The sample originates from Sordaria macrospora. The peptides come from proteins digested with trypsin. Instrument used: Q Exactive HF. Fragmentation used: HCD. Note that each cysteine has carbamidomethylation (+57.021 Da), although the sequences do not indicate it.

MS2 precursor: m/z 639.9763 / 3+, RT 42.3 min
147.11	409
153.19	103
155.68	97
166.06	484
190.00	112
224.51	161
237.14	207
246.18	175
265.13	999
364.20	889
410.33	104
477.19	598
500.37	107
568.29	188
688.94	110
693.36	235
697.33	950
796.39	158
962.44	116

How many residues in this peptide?
17 residues in total.

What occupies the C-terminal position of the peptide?
Lysine, symbol K.

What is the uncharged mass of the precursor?
(m/z − 1.00728) × 3 = 1916.907 Da.

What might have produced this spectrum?
[Formyl]-HVVFGEVADDQSM[Oxidation]NVVK
Confidence in the match: probable, 90%

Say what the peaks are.
| m/z | ion |
|---|---|
| 147.11 | y1 |
| 246.18 | y2 |
| 693.36 | y6 |
| 166.06 | b1 |
| 265.13 | b2 |
| 364.20 | b3 |
| 568.29 | b5 |
| 697.33 | b6 |
| 796.39 | b7 |
| 237.14 | a2 |

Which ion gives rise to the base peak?
You are looking at b2 at m/z 265.13, which corresponds to the first 2 residues (HV), charge 1+.

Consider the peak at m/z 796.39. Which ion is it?
The peak at m/z 796.39 is the ion b7, which here means the first 7 residues (HVVFGEV), charge 1+.